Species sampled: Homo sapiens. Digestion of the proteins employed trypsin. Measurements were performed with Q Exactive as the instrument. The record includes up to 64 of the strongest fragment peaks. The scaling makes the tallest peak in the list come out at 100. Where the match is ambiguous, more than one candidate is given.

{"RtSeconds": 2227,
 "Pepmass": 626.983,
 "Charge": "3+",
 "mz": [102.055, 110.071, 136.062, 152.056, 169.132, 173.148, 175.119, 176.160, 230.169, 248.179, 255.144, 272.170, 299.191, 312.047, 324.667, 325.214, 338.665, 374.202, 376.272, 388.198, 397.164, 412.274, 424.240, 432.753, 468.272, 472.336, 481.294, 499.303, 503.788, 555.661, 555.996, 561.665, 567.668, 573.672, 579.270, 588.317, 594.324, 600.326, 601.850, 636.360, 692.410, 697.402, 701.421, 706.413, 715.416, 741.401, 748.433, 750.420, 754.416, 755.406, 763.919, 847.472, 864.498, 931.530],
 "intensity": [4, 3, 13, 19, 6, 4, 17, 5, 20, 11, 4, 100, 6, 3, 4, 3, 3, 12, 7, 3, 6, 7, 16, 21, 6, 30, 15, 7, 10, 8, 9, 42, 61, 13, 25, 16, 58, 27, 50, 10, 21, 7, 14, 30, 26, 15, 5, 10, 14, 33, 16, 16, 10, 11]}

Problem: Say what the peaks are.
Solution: 175.119 [y1 +R], 272.170 [y2 +P], 864.498 [y7], 432.753 [y7 2+], 468.272 [y8 2+ +A], 503.788 [y9 2+ +A], 601.850 [y11 2+ +PV], 397.164 [b1 +[TMT6plex]-S[Phospho]], 255.144 [y2-NH3], 750.420 [y6-NH3], 847.472 [y7-NH3], 424.240 [y7-NH3 2+], 636.360 [y12-H3PO4 2+], 412.274 [b2-H3PO4], 579.270 [b3-H3PO4], 755.406 [b12-H3PO4 2+], 594.324 [prec-H3PO4 3+], 102.055 [immonium E], 230.169 [cleaved tag]

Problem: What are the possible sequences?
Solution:
- [TMT6plex]-S[Phospho]LS[Phospho]PVAAPPLREPR, probability 99%

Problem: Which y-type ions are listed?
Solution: y1, y2, y7, y8, y9 and y11.

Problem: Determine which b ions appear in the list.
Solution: b1.